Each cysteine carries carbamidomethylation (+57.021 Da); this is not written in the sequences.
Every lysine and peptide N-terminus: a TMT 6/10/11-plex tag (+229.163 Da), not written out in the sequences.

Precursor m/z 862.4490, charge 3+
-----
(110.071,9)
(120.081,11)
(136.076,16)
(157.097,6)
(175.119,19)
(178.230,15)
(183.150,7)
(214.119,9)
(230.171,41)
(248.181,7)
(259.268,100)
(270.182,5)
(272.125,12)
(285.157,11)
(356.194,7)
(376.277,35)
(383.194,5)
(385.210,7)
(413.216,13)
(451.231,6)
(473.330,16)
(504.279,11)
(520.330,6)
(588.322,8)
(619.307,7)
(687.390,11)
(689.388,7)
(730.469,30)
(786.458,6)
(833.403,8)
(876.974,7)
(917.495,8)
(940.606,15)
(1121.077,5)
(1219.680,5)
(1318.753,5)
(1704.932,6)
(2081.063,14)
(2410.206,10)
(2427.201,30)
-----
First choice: DATAVVLGGYAVVGIDVDDTLDR, carrying a sodium ion in place of a proton (+21.982 Da) at an undetermined site
Confidence: uncertain
Other possibilities: none
Peak annotations: {"y1": 175.12, "y4": 504.28, "y5": 619.31, "y7": 833.40, "y22(2+)": 1121.08, "b4": 588.32, "b5": 687.39, "b6": 786.46, "imm. Y": 136.08, "cleaved tag": 230.17}

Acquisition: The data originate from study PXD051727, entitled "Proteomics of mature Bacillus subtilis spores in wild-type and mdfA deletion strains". This sample is of Bacillus subtilis PY79 origin. The sample: strain: PY79; material: mature spores; extract: high pH reversed-phase peptide fraction; fraction: 3. Proteins were cut into peptides with trypsin. Acquisition was done on Orbitrap Fusion.